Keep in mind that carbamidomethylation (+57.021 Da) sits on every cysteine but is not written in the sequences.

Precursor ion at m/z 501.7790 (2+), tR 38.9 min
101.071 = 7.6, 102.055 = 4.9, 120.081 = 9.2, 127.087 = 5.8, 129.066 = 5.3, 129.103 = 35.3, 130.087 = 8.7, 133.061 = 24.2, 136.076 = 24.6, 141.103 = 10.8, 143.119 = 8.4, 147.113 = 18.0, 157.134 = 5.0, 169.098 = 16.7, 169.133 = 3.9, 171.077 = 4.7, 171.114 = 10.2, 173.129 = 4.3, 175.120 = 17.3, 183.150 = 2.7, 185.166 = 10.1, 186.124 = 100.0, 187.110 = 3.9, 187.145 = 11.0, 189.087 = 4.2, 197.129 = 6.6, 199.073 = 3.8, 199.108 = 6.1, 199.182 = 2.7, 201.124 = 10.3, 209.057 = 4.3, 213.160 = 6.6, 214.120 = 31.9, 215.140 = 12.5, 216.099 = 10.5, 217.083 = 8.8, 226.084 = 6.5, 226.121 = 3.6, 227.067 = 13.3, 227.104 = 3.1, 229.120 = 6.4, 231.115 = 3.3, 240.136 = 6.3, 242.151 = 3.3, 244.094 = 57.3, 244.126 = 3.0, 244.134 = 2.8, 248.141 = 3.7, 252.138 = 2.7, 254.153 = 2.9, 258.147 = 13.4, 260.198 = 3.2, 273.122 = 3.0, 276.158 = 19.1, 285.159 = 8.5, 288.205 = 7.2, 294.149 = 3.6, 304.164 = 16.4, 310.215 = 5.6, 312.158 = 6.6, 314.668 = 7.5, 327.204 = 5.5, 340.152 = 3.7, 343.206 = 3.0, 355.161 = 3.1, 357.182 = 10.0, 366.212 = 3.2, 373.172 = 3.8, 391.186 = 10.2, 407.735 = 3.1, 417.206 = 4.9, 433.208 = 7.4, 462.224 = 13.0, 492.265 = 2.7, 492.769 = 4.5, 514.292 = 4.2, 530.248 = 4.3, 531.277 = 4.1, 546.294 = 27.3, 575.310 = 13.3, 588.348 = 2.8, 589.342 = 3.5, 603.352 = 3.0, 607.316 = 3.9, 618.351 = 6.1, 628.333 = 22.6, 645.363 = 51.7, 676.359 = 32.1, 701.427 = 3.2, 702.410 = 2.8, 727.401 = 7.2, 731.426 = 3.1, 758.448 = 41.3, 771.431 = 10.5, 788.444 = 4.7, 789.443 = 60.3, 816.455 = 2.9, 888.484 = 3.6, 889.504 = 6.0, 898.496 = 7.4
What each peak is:
102.06 → imm(E)
129.10 → y1-H2O
130.09 → y1-NH3
147.11 → y1
186.12 → a2
214.12 → b2
258.15 → y2-H2O
276.16 → y2
327.20 → b3
373.17 → y3-H2O
391.19 → y3
462.22 → y4
492.77 → precursor-H2O^2
575.31 → y5
676.36 → y6
727.40 → b7
771.43 → y7-H2O
789.44 → y7
Peptide: NVLTLADEK (99%)
Modified residues: none | Molecular formula: C43H75N11O16 | Theoretical neutral mass: 1001.5393 Da | Mass error: +4.1 ppm | Matched intensity: 36% | Bond coverage: 7 of 8 | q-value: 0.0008 | Measured neutral mass: 1001.543 Da | Residues whose order the peaks leave open: N1-V2

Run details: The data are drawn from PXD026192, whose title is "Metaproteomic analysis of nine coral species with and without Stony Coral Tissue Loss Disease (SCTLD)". Experimental condition: organism: Diploria labyrinthiformis; material: coral nubbin (tissue with skeleton). Peptides were produced with trypsin as the protease. The spectra were recorded on Orbitrap Fusion Lumos.